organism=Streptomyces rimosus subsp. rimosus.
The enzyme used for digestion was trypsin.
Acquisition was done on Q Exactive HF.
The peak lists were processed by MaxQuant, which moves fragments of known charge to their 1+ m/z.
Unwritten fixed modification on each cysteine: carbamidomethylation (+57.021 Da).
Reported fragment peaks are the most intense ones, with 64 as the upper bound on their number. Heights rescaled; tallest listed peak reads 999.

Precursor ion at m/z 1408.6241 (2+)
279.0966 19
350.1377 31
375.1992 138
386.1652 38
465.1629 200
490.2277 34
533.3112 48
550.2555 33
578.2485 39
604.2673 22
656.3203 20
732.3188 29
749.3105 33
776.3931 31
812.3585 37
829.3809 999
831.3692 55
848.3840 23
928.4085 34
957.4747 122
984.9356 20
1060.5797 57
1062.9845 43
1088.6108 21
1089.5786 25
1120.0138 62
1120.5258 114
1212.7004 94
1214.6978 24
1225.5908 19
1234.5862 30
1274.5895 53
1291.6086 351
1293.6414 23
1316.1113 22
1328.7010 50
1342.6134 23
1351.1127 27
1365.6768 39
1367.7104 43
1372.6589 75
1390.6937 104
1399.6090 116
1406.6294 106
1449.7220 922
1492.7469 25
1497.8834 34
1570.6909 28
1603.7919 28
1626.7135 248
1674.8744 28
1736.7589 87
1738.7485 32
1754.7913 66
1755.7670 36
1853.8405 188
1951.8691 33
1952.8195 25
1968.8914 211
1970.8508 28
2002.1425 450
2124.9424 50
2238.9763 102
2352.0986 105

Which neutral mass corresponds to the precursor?
2815.234 Da, obtained as 2 × (m/z − 1.00728).

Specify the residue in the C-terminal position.
Arginine (R)

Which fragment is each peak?
279.0966 YD internal, 350.1377 b3, 375.1992 y3, 386.1652 NGVD internal, 465.1629 b4, 490.2277 y4, 550.2555 a5, 578.2485 b5, 604.2673 y5, 732.3188 y6, 749.3105 b7, 812.3585 y7-NH3, 829.3809 y7, 848.3840 b8, 957.4747 y8, 984.9356 y17²⁺, 1062.9845 y19²⁺, 1120.0138 y20²⁺, 1120.5258 y9, 1234.5862 y10, 1274.5895 y11-NH3, 1291.6086 y11, 1342.6134 y24-NH3²⁺, 1351.1127 y24²⁺, 1399.6090 p-H2O²⁺, 1406.6294 y12, 1626.7135 y14, 1736.7589 y15-H2O, 1754.7913 y15, 1853.8405 y16, 1951.8691 y17-NH3, 1968.8914 y17, 1970.8508 b18-NH3, 2124.9424 y19, 2238.9763 y20, 2352.0986 y21

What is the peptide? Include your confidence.
DAYDINGVDVQGYDGNYKPQNDAER
Match confidence: 99%

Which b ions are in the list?
b3, b4, b5, b7 and b8.

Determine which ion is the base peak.
The peak at m/z 829.3809 belongs to y7, i.e. the last 7 residues (PQNDAER), charge 1+.

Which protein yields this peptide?
UPF0182 protein SRIMR7_13485 (SRIMR7_13485, A0ABY3YYN7), residues 317 to 341.

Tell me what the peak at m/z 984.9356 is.
m/z 984.9356 is assigned as y17²⁺, that is, the last 17 residues (DVQGYDGNYKPQNDAER), charge 2+.